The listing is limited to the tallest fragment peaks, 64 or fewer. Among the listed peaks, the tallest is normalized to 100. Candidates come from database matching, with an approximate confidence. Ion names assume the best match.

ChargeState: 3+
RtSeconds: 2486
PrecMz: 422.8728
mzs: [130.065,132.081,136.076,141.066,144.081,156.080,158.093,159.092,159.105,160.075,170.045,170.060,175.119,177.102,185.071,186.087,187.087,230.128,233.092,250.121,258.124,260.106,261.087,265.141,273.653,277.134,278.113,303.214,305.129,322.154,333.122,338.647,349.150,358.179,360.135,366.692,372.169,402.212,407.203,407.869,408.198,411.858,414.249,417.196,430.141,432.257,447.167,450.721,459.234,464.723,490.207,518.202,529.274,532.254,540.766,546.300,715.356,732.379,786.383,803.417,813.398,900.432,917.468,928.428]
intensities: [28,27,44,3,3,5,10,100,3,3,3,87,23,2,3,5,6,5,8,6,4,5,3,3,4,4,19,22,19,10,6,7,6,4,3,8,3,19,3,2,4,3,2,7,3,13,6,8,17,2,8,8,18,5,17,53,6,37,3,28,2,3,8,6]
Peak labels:
ion	m/z
Imm-Y	136.08
y1-NH3	158.09
Imm-W	159.09
y1	175.12
internal NA	186.09
internal AW-CO	230.13
internal YN-CO	250.12
internal AW	258.12
y4-NH3++	265.14
y4++	273.65
internal YN	278.11
y2	303.21
a2	322.15
internal YNA	349.15
y5-NH3++	358.18
y5++	366.69
internal NAW	372.17
y6++	402.21
y3-H2O	414.25
parent-NH3+++	417.20
y3	432.26
b3-NH3	447.17
y7-NH3++	450.72
y7++	459.23
b4-NH3	518.20
y4-NH3	529.27
y8-NH3++	532.25
y8++	540.77
y4	546.30
y5-NH3	715.36
y5	732.38
y6-NH3	786.38
y6	803.42
y7-NH3	900.43
y7	917.47
Likeliest peptide: WYNAWNEKR
Estimated confidence: 99%
Other possibilities: none
Chemical formula: C59H79N17O15; Theoretical neutral mass: 1265.5942 Da; Share of listed intensity explained: 67%; Cleavages seen: 8 of 8; Protein match: C-X-C motif chemokine 14 (Cxcl14, Q9WUQ5); Species: Mus musculus; Residues the ladder does not order: none

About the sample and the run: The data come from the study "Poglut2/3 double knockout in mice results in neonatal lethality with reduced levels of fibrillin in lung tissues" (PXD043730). Organism: Mus musculus. Digest: trypsin. Precursors were fragmented using HCD; instrument: Q Exactive.